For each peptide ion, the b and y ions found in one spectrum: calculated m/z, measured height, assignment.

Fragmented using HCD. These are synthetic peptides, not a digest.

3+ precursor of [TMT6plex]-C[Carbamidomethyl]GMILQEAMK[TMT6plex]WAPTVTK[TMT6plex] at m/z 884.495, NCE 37
  376.276, 35.0% <y1+>
  387.750, 2.0% <y5++>
  390.201, 20.0% <b1+>
  447.222, 9.0% <b2+>
  477.323, 33.0% <y2+>
  576.392, 13.0% <y3+>
  578.263, 34.0% <b3+>
  677.440, 8.0% <y4+>
  691.347, 32.0% <b4+>
  694.937, 12.0% <y8++>
  760.457, 8.0% <y9++>
  774.492, 100.0% <y5+>
  795.976, 11.0% <y10++>
  804.431, 21.0% <b5+>
  810.937, 54.0% <b10++>
  845.529, 34.0% <y6+>
  860.497, 5.0% <y11++>
  903.977, 30.0% <b11++>
  924.526, 6.0% <y12++>
  932.490, 11.0% <b6+>
  939.496, 30.0% <b12++>
  981.068, 5.0% <y13++>
  1031.609, 17.0% <y7+>
  1037.610, 3.0% <y14++>
  1038.546, 5.0% <b14++>
  1061.532, 16.0% <b7+>
  1088.080, 2.0% <b15++>
  1131.641, 6.0% <y16++>
  1132.569, 10.0% <b8+>
  1138.604, 2.0% <b16++>
  1263.610, 5.0% <b9+>

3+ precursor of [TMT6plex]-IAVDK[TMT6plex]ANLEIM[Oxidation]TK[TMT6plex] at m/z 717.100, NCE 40
  343.254, 55.0% <b1+>
  376.276, 100.0% <y1+>
  414.291, 45.0% <b2+>
  477.323, 36.0% <y2+>
  493.326, 17.0% <b5++>
  513.360, 19.0% <b3+>
  528.845, 13.0% <b6++>
  585.866, 53.0% <b7++>
  624.359, 4.0% <y3+>
  628.387, 69.0% <b4+>
  642.408, 27.0% <b8++>
  706.929, 59.0% <b9++>
  737.443, 3.0% <y4+>
  761.457, 3.0% <y9++>
  763.471, 11.0% <b10++>
  836.989, 4.0% <b11++>
  866.485, 2.0% <y5+>
  1170.725, 3.0% <b7+>
  1283.809, 2.0% <b8+>
  1412.851, 3.0% <b9+>

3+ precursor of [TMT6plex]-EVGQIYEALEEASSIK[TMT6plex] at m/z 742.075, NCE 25
  376.276, 100.0% <y1+>
  489.360, 57.0% <y2+>
  576.392, 30.0% <y3+>
  663.424, 61.0% <y4+>
  734.461, 28.0% <y5+>
  756.445, 25.0% <b5+>
  863.504, 12.0% <y6+>
  919.509, 11.0% <b6+>
  992.546, 17.0% <y7+>
  1048.551, 27.0% <b7+>
  1119.588, 30.0% <b8+>
  1232.672, 17.0% <b9+>

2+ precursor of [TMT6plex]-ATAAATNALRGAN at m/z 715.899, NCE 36
  133.061, 14.0% <y1+>
  301.207, 100.0% <b1+>
  402.255, 57.0% <b2+>
  417.220, 8.0% <y4+>
  473.292, 48.0% <b3+>
  544.329, 68.0% <b4+>
  585.843, 41.0% <b10++>
  601.342, 20.0% <y6+>
  614.354, 10.0% <b11++>
  615.366, 72.0% <b5+>
  649.873, 23.0% <b12++>
  816.432, 12.0% <y8+>
  830.457, 29.0% <b7+>
  887.469, 18.0% <y9+>
  901.494, 46.0% <b8+>
  958.506, 24.0% <y10+>
  1014.578, 12.0% <b9+>
  1029.544, 23.0% <y11+>
  1130.591, 32.0% <y12+>

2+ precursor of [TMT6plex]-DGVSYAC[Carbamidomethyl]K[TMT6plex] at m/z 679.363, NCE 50
  345.197, 100.0% <b1+>
  376.276, 40.0% <y1+>
  402.219, 69.0% <b2+>
  501.287, 31.0% <b3+>
  536.306, 19.0% <y2+>
  588.319, 38.0% <b4+>
  607.344, 14.0% <y3+>
  751.382, 9.0% <b5+>

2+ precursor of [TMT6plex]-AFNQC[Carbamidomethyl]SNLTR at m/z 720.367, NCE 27
  175.119, 100.0% <y1+>
  276.167, 12.0% <y2+>
  301.207, 74.0% <b1+>
  448.276, 29.0% <b2+>
  562.319, 24.0% <b3+>
  590.326, 13.0% <y5+>
  690.377, 34.0% <b4+>
  750.356, 27.0% <y6+>
  850.408, 23.0% <b5+>
  878.415, 21.0% <y7+>
  937.440, 11.0% <b6+>
  992.458, 28.0% <y8+>
  1051.483, 27.0% <b7+>
  1139.526, 35.0% <y9+>
  1164.567, 22.0% <b8+>
  1265.615, 25.0% <b9+>

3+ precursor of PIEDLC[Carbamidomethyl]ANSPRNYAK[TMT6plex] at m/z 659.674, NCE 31
  211.144, 19.0% <b2+>
  340.187, 6.0% <b3+>
  376.276, 27.0% <y1+>
  447.313, 3.0% <y2+>
  455.214, 8.0% <b4+>
  489.290, 4.0% <y6++>
  532.806, 7.0% <y7++>
  568.298, 3.0% <b5+>
  589.828, 6.0% <y8++>
  625.346, 29.0% <y9++>
  705.362, 32.0% <y10++>
  724.419, 3.0% <y4+>
  761.904, 26.0% <y11++>
  819.417, 30.0% <y12++>
  883.938, 100.0% <y13++>
  940.480, 25.0% <y14++>

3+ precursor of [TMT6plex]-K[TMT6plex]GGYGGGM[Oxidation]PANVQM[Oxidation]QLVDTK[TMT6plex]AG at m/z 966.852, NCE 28
  504.334, 20.0% <y3+>
  591.821, 70.0% <b8++>
  605.382, 60.0% <y4+>
  668.361, 20.0% <y10++>
  675.866, 50.0% <b10++>
  720.409, 90.0% <y5+>
  732.887, 90.0% <b11++>
  782.421, 100.0% <b12++>
  819.477, 90.0% <y6+>
  846.451, 80.0% <b13++>
  858.961, 70.0% <y14++>
  919.968, 40.0% <b14++>
  932.561, 60.0% <y7+>
  983.998, 40.0% <b15++>
  1040.540, 40.0% <b16++>
  1060.620, 40.0% <y8+>
  1090.074, 30.0% <b17++>
  1147.587, 20.0% <b18++>
  1182.634, 50.0% <b8+>
  1207.655, 30.0% <y9+>
  1335.714, 30.0% <y10+>
  1350.724, 10.0% <b10+>

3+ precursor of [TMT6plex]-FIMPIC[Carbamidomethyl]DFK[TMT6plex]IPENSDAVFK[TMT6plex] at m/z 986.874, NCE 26
  376.276, 9.0% <y1+>
  377.239, 16.0% <b1+>
  490.323, 21.0% <b2+>
  523.344, 11.0% <y2+>
  618.327, 7.0% <y9++>
  621.363, 35.0% <b3+>
  674.869, 5.0% <y10++>
  693.450, 28.0% <y4+>
  805.946, 26.0% <b9++>
  808.477, 2.0% <y5+>
  853.498, 4.0% <y11++>
  862.488, 100.0% <b10++>
  895.509, 5.0% <y6+>
  927.032, 51.0% <y12++>
  975.535, 9.0% <b12++>
  1009.552, 6.0% <y7+>
  1032.557, 3.0% <b13++>
  1064.561, 3.0% <y14++>
  1076.073, 2.0% <b14++>
  1106.558, 17.0% <b7+>
  1133.586, 22.0% <b15++>
  1169.105, 5.0% <b16++>
  1169.630, 29.0% <y16++>
  1218.639, 8.0% <b17++>
  1235.150, 12.0% <y17++>
  1235.647, 42.0% <y9+>
  1291.692, 4.0% <y18++>
  1292.173, 11.0% <b18++>
  1348.731, 3.0% <y10+>

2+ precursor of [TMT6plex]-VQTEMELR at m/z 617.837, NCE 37
  175.119, 63.0% <y1+>
  288.203, 100.0% <y2+>
  329.239, 31.0% <b1+>
  417.246, 3.0% <y3+>
  457.297, 21.0% <b2+>
  548.286, 22.0% <y4+>
  558.345, 14.0% <b3+>
  677.329, 5.0% <y5+>
  687.387, 63.0% <b4+>
  778.376, 13.0% <y6+>
  818.428, 42.0% <b5+>
  906.435, 29.0% <y7+>
  947.471, 70.0% <b6+>
  1060.555, 13.0% <b7+>

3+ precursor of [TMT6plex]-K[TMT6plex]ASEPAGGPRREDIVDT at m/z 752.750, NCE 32
  437.774, 20.8% <b4++>
  587.428, 8.3% <b1+>
  691.855, 100.0% <y13++>
  705.417, 8.3% <b10++>
  874.540, 41.7% <b4+>